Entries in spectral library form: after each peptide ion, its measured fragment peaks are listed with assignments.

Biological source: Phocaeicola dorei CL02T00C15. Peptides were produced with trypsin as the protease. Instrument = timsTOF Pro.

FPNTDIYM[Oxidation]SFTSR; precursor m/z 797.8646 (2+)
363.198 12 y3+
453.247 18
454.261 11
510.269 14 y4+
541.262 15 PNTDI internal
543.280 11
597.296 11 y5+
632.815 11
644.320 11
653.359 20
660.338 13 a6+
666.791 11
675.804 11 y11++
677.327 17
684.864 15
686.910 30
688.330 24 b6+
692.334 21 y12-CH4SO++
692.367 13
715.830 20
724.329 90 y12++
739.371 12
744.334 16 y6+
747.396 11
757.890 12
765.864 100 precursor-CH4SO++
772.900 12
776.339 11
788.857 17 precursor-H2O++
789.353 50 precursor-NH3++
790.430 13
799.491 19
799.947 29
800.433 14
843.403 14 y7-CH4SO+
907.399 23 y7+
941.495 15
992.512 13
1135.510 13 y9+
1136.500 15
Estimated probability: 99%

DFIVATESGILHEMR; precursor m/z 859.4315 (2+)
235.117 5
263.102 37 b2+
306.163 7 y2+
349.199 6
376.187 100 b3+
435.210 10
475.255 42 b4+
497.279 5
536.270 4 y9++
546.289 19 b5+
564.295 5
572.261 22 y4+
586.784 7 y10++
622.307 5 y11++
622.814 10
629.332 8 b6-H2O+
640.324 5
647.340 11 b6+
668.314 5 y5-NH3+
671.847 9 y12++
672.347 11 y12++ M+1
685.345 23 y5+
685.384 5
687.349 8
728.385 29 y13++
758.373 9 b7-H2O+
776.377 7 b7+
845.398 9 b8-H2O+
850.429 14 precursor-H2O++
850.935 16 precursor-H2O++ M+1
855.452 16 y7+
855.506 5
863.404 4 b8+
942.481 19 y8+
1071.528 7 y9+
1072.524 10
1146.600 6 b11+
1172.572 17 y10+
1243.606 15 y11+
1342.683 5 y12+
Estimated probability: 99%

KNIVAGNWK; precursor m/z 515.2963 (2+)
243.147 8 b2+
333.196 12 y2+
338.223 8 b3-H2O+
339.202 17 b3-NH3+
342.200 7
356.228 10 b3+
398.682 7
410.277 7
411.212 8
414.241 6
442.726 16
447.232 16 y3+
455.259 8
455.299 14 b4+
459.229 6
468.220 6
498.233 6
498.245 8
498.264 7
498.271 8
504.252 27 y4+
506.783 37 precursor-NH3++
527.332 6
528.262 7
575.292 76 y5+
577.260 8
625.376 21
657.338 7 y6-NH3+
674.361 100 y6+
680.374 13 b7-NH3+
697.400 12 b7+
710.355 6
771.393 12
787.445 51 y7+
819.393 7
821.501 17
883.484 7 b8+
901.490 63 y8+
912.475 7
913.465 9
Estimated probability: 99%

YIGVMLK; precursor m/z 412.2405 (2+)
217.140 4
243.114 5
245.131 9 ML internal
247.127 4
249.161 13 a2+
260.197 6 y2+
270.182 13 IGV internal
277.157 4 b2+
284.684 3
288.133 7
288.206 4
289.138 9
290.137 7
312.715 5
325.218 6
335.181 3
357.248 4
358.216 5
375.240 9
391.239 17 y3+
401.226 6 IGVM internal
403.254 5
419.227 5
464.263 4
472.288 9
474.307 4
486.297 5
490.264 16
490.302 5 y4+
547.328 100 y5+
549.327 8
560.292 4
605.346 4
621.336 7
637.332 27
637.372 4
660.411 43 y6+
678.348 7
680.356 4
727.436 3
Estimated probability: 99%

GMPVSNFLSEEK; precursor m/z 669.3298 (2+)
276.152 2 y2+
326.200 3
387.185 4 y3-H2O+
405.197 5 y3+
428.211 2
470.276 3
474.216 3 y4-H2O+
489.258 3
492.227 8 y4+
503.303 2
506.234 2
506.741 2
528.298 3
553.288 3
553.782 3
554.819 2
566.293 8 y10-H2O++
566.790 8 y10-NH3++
569.256 4
575.293 100 y10++
577.315 3
588.287 3 y5-NH3+
605.311 10 y5+
612.861 3
641.317 4
658.357 2 PVSNFL internal
660.363 3
661.320 3
661.847 3
662.303 3
666.369 2
671.817 4
675.336 3
752.378 4 y6+
806.359 3
866.426 10 y7+
877.427 3
953.454 29 y8+
1052.516 5 y9+
1149.578 10 y10+
Estimated probability: 99%